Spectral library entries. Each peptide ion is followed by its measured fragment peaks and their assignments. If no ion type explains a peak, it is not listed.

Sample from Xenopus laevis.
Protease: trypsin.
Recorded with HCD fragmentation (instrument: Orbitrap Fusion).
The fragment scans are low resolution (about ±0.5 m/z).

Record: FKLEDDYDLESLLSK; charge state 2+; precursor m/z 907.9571
```text
129.02; 100% y1-H2O,
136.02; 9% Y immonium,
147.11; 14% y1,
234.12; 26% y2,
276.11; 43% b2,
347.19; 21% y3,
371.24; 11% b3-H2O,
389.18; 23% b3,
460.16; 8% y4,
518.16; 5% b4,
547.27; 19% y5,
548.20; 7% y5 iso1,
633.22; 10% b5,
634.32; 5% b5 iso1,
676.33; 7% y6,
748.25; 9% b6,
789.41; 10% y7,
834.52; 26% y14++,
899.12; 12% precursor-H2O++,
904.34; 12% y8,
905.26; 7% y8 iso1,
1026.28; 11% b8,
1067.36; 18% y9,
1068.40; 7% y9 iso1,
1122.44; 5% b9-NH3,
1182.52; 27% y10,
1183.51; 15% y10 iso1,
1268.48; 9% b10,
1297.46; 19% y11,
1298.47; 19% y11 iso1,
1337.46; 5% b11-H2O,
1338.39; 8% b11-NH3,
1355.43; 9% b11,
1356.51; 4% b11 iso1,
1426.49; 26% y12,
1427.49; 20% y12 iso1,
1468.66; 6% b12,
1469.67; 7% b12 iso1,
1539.54; 32% y13,
1563.63; 3% b13-H2O,
1581.70; 5% b13,
1582.65; 3% b13 iso1,
1651.57; 1% b14-NH3
```
ID confidence: 99%

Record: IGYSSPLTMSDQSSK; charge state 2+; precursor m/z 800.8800
```text
129.01; 51% y1-H2O,
136.03; 99% Y immonium,
321.05; 11% y3,
334.15; 17% b3,
442.07; 13% y8++,
547.21; 19% y5-NH3 or y10++,
651.25; 42% y6,
782.25; 23% y7,
883.34; 41% y8,
996.31; 20% y9,
1075.43; 13% y10-H2O,
1093.37; 100% y10,
1094.33; 49% y10 iso1,
1180.54; 32% y11,
1267.43; 30% y12,
1268.50; 6% y12 iso1,
1430.62; 16% y13
```
ID confidence: 99%

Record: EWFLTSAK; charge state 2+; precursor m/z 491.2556
```text
120.15; 55% F immonium,
129.02; 32% y1-H2O,
130.06; 38% y1-NH3,
147.13; 26% y1,
218.13; 30% y2,
288.16; 33% a2,
298.03; 31% b2-H2O,
305.09; 46% y3,
388.17; 9% y4-H2O,
406.13; 100% y4,
407.13; 26% y4 iso1,
445.07; 15% b3-H2O,
501.15; 8% y5-H2O,
519.23; 65% y5,
520.18; 24% y5 iso1,
648.27; 5% y6-H2O,
659.21; 9% b5-H2O,
666.25; 66% y6
```
ID confidence: 99%

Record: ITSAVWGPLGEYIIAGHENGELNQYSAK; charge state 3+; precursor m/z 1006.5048
```text
129.01; 24% y1-H2O,
136.08; 13% Y immonium,
159.05; 21% W immonium,
187.14; 16% b4++ or a2,
215.03; 18% b2,
305.12; 14% y3,
355.12; 29% b4-H2O,
373.09; 24% b4,
454.19; 21% b5-H2O,
468.14; 12% y4,
472.16; 12% b5,
596.13; 9% y5,
759.29; 11% y14++,
787.53; 8% y22+++,
823.23; 12% y7,
953.73; 9% y17++,
1009.42; 11% y9,
1018.79; 10% y18++,
1047.09; 28% y19++,
1152.18; 55% y21++,
1180.62; 100% y22++,
1252.42; 18% y11,
1273.77; 89% y23++,
1323.21; 18% y24++,
1389.47; 13% y12,
1390.47; 8% y12 iso1,
1446.53; 19% y13,
1447.47; 13% y13 iso1,
1517.55; 25% y14,
1518.51; 12% y14 iso1,
1630.63; 17% y15,
1631.66; 12% y15 iso1,
1725.78; 2% y16-H2O,
1743.65; 4% y16,
1744.61; 4% y16 iso1
```
ID confidence: 99%